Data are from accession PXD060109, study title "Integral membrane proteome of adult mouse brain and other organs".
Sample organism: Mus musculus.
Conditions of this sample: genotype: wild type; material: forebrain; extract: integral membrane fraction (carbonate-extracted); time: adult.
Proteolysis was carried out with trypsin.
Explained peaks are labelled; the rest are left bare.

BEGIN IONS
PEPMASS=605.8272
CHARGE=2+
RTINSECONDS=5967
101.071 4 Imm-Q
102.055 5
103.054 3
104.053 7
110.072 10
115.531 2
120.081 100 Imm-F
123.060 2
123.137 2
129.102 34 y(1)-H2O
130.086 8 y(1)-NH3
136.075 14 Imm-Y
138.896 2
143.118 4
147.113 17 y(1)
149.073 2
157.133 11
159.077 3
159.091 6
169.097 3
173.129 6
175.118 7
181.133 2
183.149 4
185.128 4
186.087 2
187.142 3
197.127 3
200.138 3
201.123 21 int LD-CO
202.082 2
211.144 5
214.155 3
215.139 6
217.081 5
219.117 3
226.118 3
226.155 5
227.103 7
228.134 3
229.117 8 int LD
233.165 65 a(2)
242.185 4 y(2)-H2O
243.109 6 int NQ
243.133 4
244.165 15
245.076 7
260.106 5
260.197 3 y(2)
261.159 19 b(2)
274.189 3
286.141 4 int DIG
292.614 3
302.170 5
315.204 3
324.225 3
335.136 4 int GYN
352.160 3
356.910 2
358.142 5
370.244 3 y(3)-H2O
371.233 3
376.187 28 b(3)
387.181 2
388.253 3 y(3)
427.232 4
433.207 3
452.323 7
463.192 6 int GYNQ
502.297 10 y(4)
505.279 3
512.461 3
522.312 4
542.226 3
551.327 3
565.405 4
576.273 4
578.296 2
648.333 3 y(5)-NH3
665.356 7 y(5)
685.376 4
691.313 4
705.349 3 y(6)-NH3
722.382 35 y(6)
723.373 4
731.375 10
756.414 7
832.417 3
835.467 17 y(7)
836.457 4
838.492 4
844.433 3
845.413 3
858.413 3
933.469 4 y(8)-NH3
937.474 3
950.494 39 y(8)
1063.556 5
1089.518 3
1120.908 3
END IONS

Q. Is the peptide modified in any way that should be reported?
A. Nope.

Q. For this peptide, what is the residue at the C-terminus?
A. Lysine (K).

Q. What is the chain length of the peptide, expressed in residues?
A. 10 residues.

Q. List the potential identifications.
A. FLDIGYNQLK
Estimated confidence: 99%